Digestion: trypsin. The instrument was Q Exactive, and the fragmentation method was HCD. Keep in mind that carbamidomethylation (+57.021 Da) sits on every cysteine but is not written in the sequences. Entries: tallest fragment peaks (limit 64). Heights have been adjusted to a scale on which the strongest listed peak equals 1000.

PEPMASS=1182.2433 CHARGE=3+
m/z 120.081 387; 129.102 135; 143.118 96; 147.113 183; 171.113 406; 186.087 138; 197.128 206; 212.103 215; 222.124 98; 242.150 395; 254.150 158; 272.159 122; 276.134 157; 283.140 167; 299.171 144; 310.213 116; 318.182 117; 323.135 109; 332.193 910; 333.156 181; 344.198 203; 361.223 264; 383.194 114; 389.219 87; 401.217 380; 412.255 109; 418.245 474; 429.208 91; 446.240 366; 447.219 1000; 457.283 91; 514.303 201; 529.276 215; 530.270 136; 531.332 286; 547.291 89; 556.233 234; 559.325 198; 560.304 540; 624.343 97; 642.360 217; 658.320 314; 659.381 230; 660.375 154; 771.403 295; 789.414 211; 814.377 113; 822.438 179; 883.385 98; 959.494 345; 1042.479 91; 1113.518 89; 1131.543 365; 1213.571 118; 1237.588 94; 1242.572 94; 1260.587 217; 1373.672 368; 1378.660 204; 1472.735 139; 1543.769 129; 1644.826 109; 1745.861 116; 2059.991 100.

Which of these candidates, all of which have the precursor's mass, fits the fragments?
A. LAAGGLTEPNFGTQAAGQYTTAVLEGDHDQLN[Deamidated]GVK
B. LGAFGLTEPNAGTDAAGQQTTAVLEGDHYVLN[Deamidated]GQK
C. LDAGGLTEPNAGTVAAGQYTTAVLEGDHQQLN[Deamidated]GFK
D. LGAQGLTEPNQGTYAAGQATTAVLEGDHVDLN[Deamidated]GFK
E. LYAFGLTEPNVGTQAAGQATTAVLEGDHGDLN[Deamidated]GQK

Best fit: B

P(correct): 99%
Peak annotations: 447.219 (y4), 332.193 (y3), 560.304 (y5), 418.245 (a5), 171.113 (b2), 242.150 (b3), 120.081 (F immonium), 1373.672 (y12), 446.240 (b5), 1131.543 (y10), 959.494 (y8), 771.403 (b8-H2O), 531.332 (a6), 361.223 (a4), 556.233 (PNAGTD internal), 659.381 (y6), 642.360 (b7-H2O), 1260.587 (y11), 212.103 (PN internal), 789.414 (b8), 1378.660 (y27(2+)), 559.325 (b6), 147.113 (y1), 333.156 (GAFG internal), 822.438 (y7), 283.140 (PNA internal), 254.150 (GLT-H2O internal), 276.134 (GAF internal), 660.375 (b7), 1472.735 (y13), 186.087 (NA internal), 129.102 (y1-H2O), 272.159 (GLT internal), 318.182 (FGL internal), 1745.861 (y16), 1644.826 (y15), 143.118 (a2), 1242.572 (y11-H2O), 1237.588 (y24(2+)), 429.208 (y4-H2O), 389.219 (b4)